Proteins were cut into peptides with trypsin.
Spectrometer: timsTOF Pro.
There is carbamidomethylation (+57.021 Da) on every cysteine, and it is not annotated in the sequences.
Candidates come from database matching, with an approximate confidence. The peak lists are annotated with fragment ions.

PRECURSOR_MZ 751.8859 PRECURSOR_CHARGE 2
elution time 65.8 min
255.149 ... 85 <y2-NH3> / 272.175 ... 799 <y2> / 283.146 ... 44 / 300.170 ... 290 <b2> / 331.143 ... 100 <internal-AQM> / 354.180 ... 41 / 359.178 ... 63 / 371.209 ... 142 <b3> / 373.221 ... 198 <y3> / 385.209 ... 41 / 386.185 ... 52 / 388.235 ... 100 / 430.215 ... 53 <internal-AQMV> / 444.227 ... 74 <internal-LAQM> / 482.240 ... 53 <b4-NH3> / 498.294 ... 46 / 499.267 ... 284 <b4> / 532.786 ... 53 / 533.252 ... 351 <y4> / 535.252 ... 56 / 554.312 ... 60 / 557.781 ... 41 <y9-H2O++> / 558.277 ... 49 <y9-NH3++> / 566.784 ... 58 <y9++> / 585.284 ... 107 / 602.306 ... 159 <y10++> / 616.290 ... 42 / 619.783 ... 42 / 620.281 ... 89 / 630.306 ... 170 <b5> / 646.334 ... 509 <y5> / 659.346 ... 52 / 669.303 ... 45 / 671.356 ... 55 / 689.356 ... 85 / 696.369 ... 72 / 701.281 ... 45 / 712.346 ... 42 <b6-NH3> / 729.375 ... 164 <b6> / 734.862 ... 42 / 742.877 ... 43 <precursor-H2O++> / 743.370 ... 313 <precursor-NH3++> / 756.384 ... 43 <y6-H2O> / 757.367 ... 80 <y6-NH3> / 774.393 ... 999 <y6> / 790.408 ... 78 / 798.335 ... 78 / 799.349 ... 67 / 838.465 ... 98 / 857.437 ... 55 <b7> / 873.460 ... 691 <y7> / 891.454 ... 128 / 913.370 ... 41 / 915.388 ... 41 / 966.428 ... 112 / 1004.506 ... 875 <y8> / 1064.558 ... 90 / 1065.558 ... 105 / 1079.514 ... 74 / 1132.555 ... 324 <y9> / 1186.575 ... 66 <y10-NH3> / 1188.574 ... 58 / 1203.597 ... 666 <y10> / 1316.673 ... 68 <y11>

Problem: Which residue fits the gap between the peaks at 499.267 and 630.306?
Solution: gap=131.039; residue=methionine (M); residue mass=131.040

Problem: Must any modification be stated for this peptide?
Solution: No, there is none to report.

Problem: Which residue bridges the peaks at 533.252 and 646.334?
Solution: Here the gap is 113.082, a match for leucine or isoleucine (L/I) with its residue mass of 113.084.

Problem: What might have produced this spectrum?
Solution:
- WLAQMVQLCTPR (confidence 99%)

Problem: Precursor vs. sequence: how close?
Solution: The m/z should be 751.8840 in theory, so the error is +2.6 ppm.

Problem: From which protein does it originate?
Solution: phosphoenolpyruvate carboxykinase (GTP) (JYZ213_LOCUS43245, A0A815T3C9, Adineta steineri), residues 39 to 50; it is shared, with other genes numbering 2.

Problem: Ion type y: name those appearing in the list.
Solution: y2, y3, y4, y5, y6, y7, y8, y9, y10 and y11.

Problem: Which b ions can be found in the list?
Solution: b2, b3, b4, b5, b6 and b7.